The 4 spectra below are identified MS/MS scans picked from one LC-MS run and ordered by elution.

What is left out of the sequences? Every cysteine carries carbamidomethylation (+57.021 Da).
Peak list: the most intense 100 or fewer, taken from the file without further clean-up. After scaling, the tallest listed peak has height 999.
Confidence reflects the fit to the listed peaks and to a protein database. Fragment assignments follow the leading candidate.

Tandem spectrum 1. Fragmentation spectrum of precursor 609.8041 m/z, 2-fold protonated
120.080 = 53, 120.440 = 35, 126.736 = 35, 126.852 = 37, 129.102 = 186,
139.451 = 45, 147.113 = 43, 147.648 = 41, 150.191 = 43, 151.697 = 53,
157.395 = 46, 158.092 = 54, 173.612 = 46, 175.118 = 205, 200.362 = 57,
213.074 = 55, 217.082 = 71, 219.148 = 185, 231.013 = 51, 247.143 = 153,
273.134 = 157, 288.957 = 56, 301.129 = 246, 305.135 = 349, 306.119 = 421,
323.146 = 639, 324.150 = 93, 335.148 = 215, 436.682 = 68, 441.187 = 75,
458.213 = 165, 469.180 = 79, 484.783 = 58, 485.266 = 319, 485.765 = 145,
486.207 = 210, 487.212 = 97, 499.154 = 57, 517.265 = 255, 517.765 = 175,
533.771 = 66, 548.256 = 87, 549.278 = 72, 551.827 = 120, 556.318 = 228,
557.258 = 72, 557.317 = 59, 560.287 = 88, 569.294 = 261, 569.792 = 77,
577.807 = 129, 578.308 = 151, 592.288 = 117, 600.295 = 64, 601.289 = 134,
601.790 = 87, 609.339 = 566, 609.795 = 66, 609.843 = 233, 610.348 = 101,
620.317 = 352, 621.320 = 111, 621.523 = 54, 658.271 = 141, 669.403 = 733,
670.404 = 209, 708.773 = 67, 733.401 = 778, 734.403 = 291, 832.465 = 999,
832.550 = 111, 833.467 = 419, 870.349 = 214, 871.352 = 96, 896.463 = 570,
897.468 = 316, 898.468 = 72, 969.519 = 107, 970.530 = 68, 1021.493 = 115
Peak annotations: 158.09 -> a2, 175.12 -> y1, 305.14 -> b3-H2O, 306.12 -> b3-NH3, 323.15 -> b3, 324.15 -> b3 iso1, 458.21 -> a4, 469.18 -> b4-NH3, 485.27 -> y8-CH4SO^2, 485.77 -> y8-CH4SO^2 iso1, 486.21 -> b4, 487.21 -> b4 iso1, 517.27 -> y8^2, 517.77 -> y8^2 iso1, 549.28 -> y4, 556.32 -> y5-CH4SO, 557.32 -> y5-CH4SO iso1, 577.81 -> precursor-CH4SO^2, 578.31 -> precursor-CH4SO^2 iso1, 601.29 -> precursor-NH3^2, 601.79 -> precursor-NH3^2 iso1, 620.32 -> y5, 621.32 -> y5 iso1, 669.40 -> y6-CH4SO, 670.40 -> y6-CH4SO iso1, 733.40 -> y6, 734.40 -> y6 iso1, 832.47 -> y7-CH4SO, 833.47 -> y7-CH4SO iso1, 896.46 -> y7, 897.47 -> y7 iso1, 898.47 -> y7 iso2, 969.52 -> y8-CH4SO, 970.53 -> y8-CH4SO iso1
Assignment: ANHYLAQM[Oxidation]VR [confident, 99%]

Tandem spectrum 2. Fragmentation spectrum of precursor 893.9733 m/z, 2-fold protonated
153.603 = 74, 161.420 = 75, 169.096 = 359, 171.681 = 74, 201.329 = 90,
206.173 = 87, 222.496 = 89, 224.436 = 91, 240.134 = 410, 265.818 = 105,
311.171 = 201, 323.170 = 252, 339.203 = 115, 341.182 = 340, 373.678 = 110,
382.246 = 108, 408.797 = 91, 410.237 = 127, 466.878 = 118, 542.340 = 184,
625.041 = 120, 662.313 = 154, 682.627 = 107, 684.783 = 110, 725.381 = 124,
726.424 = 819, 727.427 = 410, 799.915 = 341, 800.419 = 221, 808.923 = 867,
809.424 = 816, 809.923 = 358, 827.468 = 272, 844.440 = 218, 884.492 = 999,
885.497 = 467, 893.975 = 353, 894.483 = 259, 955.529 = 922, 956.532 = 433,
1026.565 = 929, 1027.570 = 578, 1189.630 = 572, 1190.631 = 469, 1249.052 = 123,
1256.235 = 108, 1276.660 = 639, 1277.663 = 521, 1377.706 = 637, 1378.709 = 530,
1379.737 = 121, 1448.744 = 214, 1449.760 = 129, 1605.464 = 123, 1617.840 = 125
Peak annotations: 169.10 -> int(AP), 240.13 -> int(APA), 311.17 -> int(APAA), 339.20 -> b4, 341.18 -> int(PAAT), 382.25 -> a5, 410.24 -> b5, 542.34 -> y5, 726.42 -> y7, 727.43 -> y7 iso1, 799.92 -> y17-H2O^2, 800.42 -> y17-H2O^2 iso1, 808.92 -> y17^2, 809.42 -> y17^2 iso1, 809.92 -> y17^2 iso2, 827.47 -> y8, 844.44 -> y18^2, 884.49 -> y9, 885.50 -> y9 iso1, 893.98 -> precursor^2, 894.48 -> precursor^2 iso1, 955.53 -> y10, 956.53 -> y10 iso1, 1026.57 -> y11, 1027.57 -> y11 iso1, 1189.63 -> y12, 1190.63 -> y12 iso1, 1276.66 -> y13, 1277.66 -> y13 iso1, 1377.71 -> y14, 1378.71 -> y14 iso1, 1448.74 -> y15, 1449.76 -> y15 iso1
Assignment: VAPAATSYAAGTPSPAARK [confident, 99%]

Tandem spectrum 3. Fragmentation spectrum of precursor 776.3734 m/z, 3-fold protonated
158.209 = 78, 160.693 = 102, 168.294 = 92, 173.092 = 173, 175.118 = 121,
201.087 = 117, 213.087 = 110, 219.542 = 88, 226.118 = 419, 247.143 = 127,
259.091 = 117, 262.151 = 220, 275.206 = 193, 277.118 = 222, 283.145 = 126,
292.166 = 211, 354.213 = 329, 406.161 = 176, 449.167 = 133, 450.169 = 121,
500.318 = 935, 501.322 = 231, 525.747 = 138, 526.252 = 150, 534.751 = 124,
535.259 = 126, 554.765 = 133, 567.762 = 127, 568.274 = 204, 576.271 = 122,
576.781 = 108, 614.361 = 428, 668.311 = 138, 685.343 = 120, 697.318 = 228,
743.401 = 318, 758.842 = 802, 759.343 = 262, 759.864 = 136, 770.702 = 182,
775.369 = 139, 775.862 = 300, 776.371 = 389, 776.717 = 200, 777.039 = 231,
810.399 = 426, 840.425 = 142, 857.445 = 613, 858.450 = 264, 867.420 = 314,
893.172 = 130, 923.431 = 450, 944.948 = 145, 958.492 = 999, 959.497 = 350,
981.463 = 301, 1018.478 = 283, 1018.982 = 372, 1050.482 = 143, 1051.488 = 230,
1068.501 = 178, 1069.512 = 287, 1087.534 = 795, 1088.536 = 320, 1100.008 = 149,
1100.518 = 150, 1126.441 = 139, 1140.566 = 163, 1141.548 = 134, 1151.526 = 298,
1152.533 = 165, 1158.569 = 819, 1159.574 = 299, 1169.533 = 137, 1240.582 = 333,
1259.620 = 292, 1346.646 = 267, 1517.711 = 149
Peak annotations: 173.09 -> int(TA), 201.09 -> int(AE), 226.12 -> int(PQ), 259.09 -> int(EE), 275.21 -> y2, 277.12 -> int(FE), 292.17 -> b2, 354.21 -> int(PQK), 406.16 -> int(FEE), 500.32 -> y4, 501.32 -> y4 iso1, 525.75 -> b9-H2O^2, 526.25 -> b9-H2O^2 iso1, 534.75 -> b9^2, 568.27 -> b4, 576.27 -> b10-H2O^2, 614.36 -> y5, 697.32 -> b5, 743.40 -> y6, 770.70 -> precursor-NH3^3, 776.37 -> precursor^3, 810.40 -> b6, 840.43 -> y7-NH3, 857.45 -> y7, 858.45 -> y7 iso1, 867.42 -> b7, 944.95 -> y17^2, 958.49 -> y8, 959.50 -> y8 iso1, 981.46 -> b8, 1018.48 -> y18^2, 1018.98 -> y18^2 iso1, 1050.48 -> b9-H2O, 1068.50 -> b9, 1087.53 -> y9, 1088.54 -> y9 iso1, 1100.01 -> y19^2, 1100.52 -> y19^2 iso1, 1140.57 -> y10-H2O, 1141.55 -> y10-NH3, 1151.53 -> b10-H2O, 1152.53 -> b10-H2O iso1, 1158.57 -> y10, 1159.57 -> y10 iso1, 1169.53 -> b10, 1240.58 -> b11, 1259.62 -> y11, 1346.65 -> y12, 1517.71 -> y14
Assignment: KYFEELGNSTAETNENPQKK [confident, 99%]

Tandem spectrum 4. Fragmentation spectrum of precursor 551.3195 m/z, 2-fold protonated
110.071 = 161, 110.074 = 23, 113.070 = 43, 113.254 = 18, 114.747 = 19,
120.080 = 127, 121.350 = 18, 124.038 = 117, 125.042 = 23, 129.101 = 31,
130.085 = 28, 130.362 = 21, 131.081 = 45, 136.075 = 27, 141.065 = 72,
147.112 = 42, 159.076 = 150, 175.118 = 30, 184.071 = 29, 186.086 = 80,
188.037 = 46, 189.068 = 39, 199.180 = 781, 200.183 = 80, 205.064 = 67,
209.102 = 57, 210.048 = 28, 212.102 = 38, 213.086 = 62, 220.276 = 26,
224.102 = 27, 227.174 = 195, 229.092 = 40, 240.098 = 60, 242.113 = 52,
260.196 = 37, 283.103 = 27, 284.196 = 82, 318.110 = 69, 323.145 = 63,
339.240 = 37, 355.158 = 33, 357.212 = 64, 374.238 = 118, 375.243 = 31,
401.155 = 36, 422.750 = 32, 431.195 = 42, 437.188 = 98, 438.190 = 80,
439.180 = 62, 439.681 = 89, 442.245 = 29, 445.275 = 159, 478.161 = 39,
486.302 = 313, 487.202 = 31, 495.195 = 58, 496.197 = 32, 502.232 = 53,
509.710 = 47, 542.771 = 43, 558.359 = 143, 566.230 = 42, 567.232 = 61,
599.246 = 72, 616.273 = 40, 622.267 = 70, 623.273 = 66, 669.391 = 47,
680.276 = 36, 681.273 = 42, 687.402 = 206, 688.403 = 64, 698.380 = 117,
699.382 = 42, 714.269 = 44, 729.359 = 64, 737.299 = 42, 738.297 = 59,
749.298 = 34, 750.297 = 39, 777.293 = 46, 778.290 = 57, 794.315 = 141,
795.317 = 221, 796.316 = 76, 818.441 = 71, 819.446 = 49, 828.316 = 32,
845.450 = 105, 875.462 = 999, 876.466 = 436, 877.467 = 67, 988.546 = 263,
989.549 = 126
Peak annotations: 129.10 -> y1-H2O, 130.09 -> y1-NH3, 147.11 -> y1, 186.09 -> int(AN), 189.07 -> int(GM), 199.18 -> a2, 200.18 -> a2 iso1, 227.17 -> b2, 260.20 -> y2, 284.20 -> b3, 318.11 -> int(GME), 357.21 -> y3-NH3, 374.24 -> y3, 375.24 -> y3 iso1, 431.20 -> int(LGME), 445.28 -> y4, 558.36 -> y5, 669.39 -> y6-H2O, 687.40 -> y6, 688.40 -> y6 iso1, 818.44 -> y7, 819.45 -> y7 iso1, 875.46 -> y8, 876.47 -> y8 iso1, 877.47 -> y8 iso2, 988.55 -> y9, 989.55 -> y9 iso1
Assignment: ILGMELANLK [confident, 99%]

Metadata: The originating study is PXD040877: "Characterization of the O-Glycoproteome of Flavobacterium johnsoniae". The sample was obtained from Flavobacterium johnsoniae UW101. Recorded for this sample: strain: UW101; extract: SDS-PAGE gel bands, trypsin digest. Enzyme used for proteolysis: trypsin. MS instrument: Orbitrap Fusion Lumos.